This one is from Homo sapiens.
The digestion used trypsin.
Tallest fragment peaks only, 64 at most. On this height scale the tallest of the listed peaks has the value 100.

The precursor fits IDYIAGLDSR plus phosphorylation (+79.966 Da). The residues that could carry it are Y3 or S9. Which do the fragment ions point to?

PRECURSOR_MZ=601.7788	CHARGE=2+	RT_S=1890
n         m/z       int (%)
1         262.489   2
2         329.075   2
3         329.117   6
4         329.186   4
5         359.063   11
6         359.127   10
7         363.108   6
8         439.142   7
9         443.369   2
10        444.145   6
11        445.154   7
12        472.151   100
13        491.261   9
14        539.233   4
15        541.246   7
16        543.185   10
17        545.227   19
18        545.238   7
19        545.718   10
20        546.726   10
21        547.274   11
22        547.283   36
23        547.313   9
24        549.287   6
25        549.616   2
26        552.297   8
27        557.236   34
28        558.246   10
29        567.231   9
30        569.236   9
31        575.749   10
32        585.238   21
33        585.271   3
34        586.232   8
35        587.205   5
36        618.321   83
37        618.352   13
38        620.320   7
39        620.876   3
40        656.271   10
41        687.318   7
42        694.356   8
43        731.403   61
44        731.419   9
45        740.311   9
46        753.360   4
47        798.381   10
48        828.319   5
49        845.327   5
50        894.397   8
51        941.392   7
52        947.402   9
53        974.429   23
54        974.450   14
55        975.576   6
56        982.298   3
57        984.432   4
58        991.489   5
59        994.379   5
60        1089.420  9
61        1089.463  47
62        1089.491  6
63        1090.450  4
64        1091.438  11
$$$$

The site is Y3, and the peptide is written IDY(+79.97)IAGLDSR. The fragment evidence, b_3 at 472.151, y_6 at 618.321 and y_7 at 731.403, agrees with Y3 but not with S9.

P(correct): 99%
Labelled peaks: 472.151 [b_3], 618.321 [y_6], 731.403 [y_7], 1089.463 [y_9], 547.283 [y_5], 557.236 [a_4], 974.429 [y_8], 585.238 [b_4], 359.063 [DY(+79.97) internal], 656.271 [b_5], 543.185 [DY(+79.97)IA internal], 567.231 [b_4-H2O], 545.238 [y_9++], 941.392 [b_8], 444.145 [a_3]